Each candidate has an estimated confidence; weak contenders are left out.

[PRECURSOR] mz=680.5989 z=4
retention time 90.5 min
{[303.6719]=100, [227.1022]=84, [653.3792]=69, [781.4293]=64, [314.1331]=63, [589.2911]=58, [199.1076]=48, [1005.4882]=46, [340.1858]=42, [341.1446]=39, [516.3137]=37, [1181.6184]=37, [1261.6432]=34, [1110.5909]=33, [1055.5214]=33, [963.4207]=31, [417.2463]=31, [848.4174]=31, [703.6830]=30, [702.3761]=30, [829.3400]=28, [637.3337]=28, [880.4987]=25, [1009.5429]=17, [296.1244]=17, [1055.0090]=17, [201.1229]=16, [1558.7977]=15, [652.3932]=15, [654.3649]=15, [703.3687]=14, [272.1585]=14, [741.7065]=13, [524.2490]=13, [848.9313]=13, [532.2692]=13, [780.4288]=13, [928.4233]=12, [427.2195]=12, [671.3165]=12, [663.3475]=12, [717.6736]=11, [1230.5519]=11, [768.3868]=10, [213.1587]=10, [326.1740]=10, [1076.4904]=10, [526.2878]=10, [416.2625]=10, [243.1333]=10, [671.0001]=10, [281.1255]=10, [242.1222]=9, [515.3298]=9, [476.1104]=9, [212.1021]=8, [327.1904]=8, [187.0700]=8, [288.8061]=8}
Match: ALSPEIVGQEHYDVATEVQHVLQ[+0.9840]R [90%]; else ALSPEIVGQEHYDVATEVQ[+0.9840]HVLQR [5%]
Same sequence; the site is what is uncertain.
Modified residues: deamidation on Q23; Molecular formula: C119H187N33O40; Precursor error: +1.9 ppm; Matched intensity: 43%; Source protein: ATP synthase subunit beta (atpD, P95789)
Ion assignments for the leading candidate:
  272.1585 b3
  296.1244 int. SPE-H2O
  314.1331 int. SPE
  327.1904 y5²⁺
  340.1858 int. PEI
  417.2463 y3
  427.2195 int. LSPE
  516.3137 y4
  653.3792 y5
  703.6830 y18³⁺
  768.3868 b21³⁺
  781.4293 y6
  848.4174 y14²⁺
  880.4987 y7
  1005.4882 y17²⁺
  1009.5429 y8
  1055.0090 y18²⁺
  1110.5909 y9
  1181.6184 y10
  1558.7977 y13

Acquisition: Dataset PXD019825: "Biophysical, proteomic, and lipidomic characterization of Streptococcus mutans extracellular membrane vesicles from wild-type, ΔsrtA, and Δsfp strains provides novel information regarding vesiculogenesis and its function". Taxon: Streptococcus mutans serotype C. Recorded for this sample: material: cytoplasmic membrane; medium: Terleckyj defined medium; genotype: wild type. Digested with trypsin. Instrument used: Q Exactive HF.